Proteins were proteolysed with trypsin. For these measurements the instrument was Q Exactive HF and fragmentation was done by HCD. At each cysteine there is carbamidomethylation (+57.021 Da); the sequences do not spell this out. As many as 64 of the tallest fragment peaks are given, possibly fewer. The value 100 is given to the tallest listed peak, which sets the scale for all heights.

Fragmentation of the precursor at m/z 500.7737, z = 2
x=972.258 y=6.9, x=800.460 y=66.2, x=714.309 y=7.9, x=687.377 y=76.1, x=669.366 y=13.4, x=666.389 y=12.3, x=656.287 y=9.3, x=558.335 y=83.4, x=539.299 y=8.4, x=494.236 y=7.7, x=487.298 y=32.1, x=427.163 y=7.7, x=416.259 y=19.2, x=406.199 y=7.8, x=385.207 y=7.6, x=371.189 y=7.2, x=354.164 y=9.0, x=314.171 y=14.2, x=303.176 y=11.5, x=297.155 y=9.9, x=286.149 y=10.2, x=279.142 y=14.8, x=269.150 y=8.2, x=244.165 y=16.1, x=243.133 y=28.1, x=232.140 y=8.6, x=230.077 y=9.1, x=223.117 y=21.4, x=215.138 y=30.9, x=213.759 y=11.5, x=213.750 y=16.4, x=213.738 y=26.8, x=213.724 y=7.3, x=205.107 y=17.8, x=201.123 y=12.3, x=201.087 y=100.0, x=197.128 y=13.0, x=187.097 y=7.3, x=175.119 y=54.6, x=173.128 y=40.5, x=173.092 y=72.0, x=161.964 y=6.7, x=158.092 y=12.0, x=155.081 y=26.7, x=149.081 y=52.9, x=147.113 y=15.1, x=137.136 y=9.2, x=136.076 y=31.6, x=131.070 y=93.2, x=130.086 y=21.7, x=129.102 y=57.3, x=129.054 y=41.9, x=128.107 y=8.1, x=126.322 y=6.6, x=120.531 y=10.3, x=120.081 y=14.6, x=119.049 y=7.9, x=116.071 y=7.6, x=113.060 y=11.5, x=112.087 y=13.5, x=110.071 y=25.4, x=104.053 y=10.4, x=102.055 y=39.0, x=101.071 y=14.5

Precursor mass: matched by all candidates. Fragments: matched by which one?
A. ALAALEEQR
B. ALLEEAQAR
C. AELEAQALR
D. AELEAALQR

D: AELEAALQR. A count of matched b and y ions gives 2 for A, 1 for B, 7 for C and 9 for D.

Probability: 99%
Ions assigned: 175.119 is y1 | 303.176 is y2 | 416.259 is y3 | 487.298 is y4 | 558.335 is y5 | 687.377 is y6 | 800.460 is y7 | 201.087 is b2 | 314.171 is b3 | 158.092 is y1-NH3 | 286.149 is y2-NH3 | 669.366 is y6-H2O | 173.092 is a2 | 385.207 is internal-LEAA | 101.071 is immonium Q | 102.055 is immonium E | 112.087 is immonium R-NH3